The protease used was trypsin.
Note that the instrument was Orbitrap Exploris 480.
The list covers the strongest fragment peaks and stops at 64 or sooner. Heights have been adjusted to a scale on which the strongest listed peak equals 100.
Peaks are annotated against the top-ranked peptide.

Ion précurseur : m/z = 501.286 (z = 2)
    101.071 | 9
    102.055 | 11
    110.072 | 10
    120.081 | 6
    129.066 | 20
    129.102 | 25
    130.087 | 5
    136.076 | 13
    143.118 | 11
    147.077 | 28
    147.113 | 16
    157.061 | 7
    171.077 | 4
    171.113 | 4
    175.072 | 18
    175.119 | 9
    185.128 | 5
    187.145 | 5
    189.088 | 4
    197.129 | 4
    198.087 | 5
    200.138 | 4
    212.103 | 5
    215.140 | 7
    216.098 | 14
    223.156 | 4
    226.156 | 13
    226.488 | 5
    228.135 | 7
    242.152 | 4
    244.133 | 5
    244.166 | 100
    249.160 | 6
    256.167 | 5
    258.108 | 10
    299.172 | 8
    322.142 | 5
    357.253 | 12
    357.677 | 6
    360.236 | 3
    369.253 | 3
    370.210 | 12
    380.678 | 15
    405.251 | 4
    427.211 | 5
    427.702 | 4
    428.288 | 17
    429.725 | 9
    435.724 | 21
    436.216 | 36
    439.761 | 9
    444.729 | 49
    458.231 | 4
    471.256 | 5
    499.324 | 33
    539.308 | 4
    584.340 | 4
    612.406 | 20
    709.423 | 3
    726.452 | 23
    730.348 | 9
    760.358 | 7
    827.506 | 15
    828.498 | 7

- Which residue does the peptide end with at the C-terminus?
  Lysine [K].

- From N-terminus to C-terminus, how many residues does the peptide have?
  10 residues.

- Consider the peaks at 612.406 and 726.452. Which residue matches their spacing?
  Observed difference: 114.046. Matching residue: asparagine (N). Residue mass: 114.043.

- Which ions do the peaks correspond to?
  147.113 y1, 244.166 y2, 357.253 y3, 428.288 y4, 499.324 y5, 612.406 y6, 726.452 y7, 827.506 y8, 175.072 b2, 129.102 y1-H2O, 130.087 y1-NH3, 226.156 y2-H2O, 709.423 y7-NH3, 405.251 y8-H2O++, 157.061 b2-H2O, 258.108 b3-H2O, 147.077 a2, 171.077 int. ST-H2O, 185.128 int. LA, 189.088 int. ST, 198.087 int. TN-H2O, 200.138 int. NL-CO, 216.098 int. TN, 228.135 int. NL, 256.167 int. LAA, 299.172 int. NLA, 369.253 int. LAAL, 370.210 int. NLAA

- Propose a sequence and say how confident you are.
  SSTNLAALPK
Posterior probability: 99%

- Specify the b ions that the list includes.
  b2.

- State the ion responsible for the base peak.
  m/z 244.166 is labelled y2, which refers to the last 2 residues (PK), charge 1+.

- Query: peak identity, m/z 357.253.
  For m/z 357.253, the assignment is y3: the last 3 residues (LPK), charge 1+.

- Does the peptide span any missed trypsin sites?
  The peptide contains none.